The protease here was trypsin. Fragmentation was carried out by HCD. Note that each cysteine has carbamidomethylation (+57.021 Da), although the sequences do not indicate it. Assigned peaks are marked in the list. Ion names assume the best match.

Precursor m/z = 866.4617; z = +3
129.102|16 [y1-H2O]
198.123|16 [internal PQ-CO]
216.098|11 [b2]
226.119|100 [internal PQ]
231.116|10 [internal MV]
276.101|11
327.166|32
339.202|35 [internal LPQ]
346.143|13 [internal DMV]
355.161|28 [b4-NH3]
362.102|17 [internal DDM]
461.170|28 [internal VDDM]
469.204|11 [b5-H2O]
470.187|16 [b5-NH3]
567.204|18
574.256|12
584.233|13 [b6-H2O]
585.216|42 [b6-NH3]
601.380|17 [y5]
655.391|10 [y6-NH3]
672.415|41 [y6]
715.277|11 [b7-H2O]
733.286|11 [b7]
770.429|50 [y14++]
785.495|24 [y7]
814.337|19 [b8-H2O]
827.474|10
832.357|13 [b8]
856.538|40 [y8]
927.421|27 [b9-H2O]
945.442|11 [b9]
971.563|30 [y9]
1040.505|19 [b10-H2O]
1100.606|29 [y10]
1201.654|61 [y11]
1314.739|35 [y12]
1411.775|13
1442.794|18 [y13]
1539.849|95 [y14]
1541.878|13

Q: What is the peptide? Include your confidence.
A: QSGVDDMVLLPQITEDAIAANLRK
Chance of being right: 0.99
Alternatives: none close

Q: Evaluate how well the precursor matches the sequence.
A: We calculate m/z 866.4583, so the error is +3.9 ppm.

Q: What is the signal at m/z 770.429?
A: The signal at m/z 770.429 corresponds to y14++, namely the last 14 residues (PQITEDAIAANLRK), charge 2+.

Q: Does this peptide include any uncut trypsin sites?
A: 1: after R23.

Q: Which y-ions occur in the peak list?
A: y5, y6, y7, y8, y9, y10, y11, y12, y13 and y14.